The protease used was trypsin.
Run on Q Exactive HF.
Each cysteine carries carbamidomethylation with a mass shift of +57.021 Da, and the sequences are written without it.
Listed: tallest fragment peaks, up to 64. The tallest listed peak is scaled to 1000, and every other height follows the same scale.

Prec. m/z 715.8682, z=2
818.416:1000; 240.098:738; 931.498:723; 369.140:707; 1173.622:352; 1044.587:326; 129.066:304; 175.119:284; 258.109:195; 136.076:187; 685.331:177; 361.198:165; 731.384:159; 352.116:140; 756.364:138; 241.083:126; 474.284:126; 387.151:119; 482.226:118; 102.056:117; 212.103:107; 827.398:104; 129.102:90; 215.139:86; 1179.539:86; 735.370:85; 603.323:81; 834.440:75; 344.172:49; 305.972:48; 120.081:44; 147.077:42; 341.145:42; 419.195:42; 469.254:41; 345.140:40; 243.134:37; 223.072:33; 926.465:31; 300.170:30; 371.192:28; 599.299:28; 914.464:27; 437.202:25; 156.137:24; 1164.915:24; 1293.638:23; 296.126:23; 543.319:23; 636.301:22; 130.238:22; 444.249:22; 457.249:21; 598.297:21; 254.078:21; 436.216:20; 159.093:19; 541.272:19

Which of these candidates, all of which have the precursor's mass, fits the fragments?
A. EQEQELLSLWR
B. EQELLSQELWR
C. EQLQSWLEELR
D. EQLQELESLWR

Chosen: B (EQELLSQELWR). Compare the matched b and y ions: 7 for A, 11 for B, 4 for C and 6 for D.

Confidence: 99%
Annotation: 102.06: a1, 159.09: imm. W, 175.12: y1, 215.14: internal EL-CO, 240.10: b2-H2O, 241.08: b2-NH3, 243.13: internal EL, 258.11: b2, 300.17: internal LW, 344.17: y2-NH3, 345.14: internal SQE, 361.20: y2, 369.14: b3-H2O, 371.19: internal QEL, 387.15: b3, 474.28: y3, 482.23: b4-H2O, 603.32: y4, 731.38: y5, 818.42: y6, 914.46: y7-NH3, 931.50: y7, 1044.59: y8, 1173.62: y9